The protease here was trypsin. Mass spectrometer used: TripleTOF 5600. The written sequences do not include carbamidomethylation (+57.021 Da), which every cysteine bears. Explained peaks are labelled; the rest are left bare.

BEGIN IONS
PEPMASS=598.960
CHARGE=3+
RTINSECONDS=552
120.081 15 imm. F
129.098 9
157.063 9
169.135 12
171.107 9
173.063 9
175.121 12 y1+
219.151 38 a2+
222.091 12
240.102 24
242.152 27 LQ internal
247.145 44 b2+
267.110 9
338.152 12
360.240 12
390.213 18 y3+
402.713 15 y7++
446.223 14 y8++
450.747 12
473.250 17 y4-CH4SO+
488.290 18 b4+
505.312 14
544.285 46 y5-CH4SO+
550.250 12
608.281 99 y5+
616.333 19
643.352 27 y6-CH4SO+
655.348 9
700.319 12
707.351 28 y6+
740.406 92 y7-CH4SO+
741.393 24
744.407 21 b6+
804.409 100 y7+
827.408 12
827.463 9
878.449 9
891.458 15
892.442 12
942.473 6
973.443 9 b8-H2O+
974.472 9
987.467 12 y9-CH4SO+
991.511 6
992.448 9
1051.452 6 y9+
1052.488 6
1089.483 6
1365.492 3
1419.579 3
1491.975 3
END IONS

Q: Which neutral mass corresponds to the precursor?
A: Subtract 1.00728 from the m/z and multiply the result by 3: 1793.858 Da.

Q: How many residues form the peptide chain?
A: Residues: 15.

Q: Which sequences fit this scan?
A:
#1 VFLQQQCSPVAM[+15.9949]SQR (almost certain, 99%)

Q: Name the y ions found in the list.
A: y1, y3, y5, y6, y7, y8 and y9.

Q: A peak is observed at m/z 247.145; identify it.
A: The annotation at m/z 247.145 is b2+, which stands for the first 2 residues (VF), charge 1+.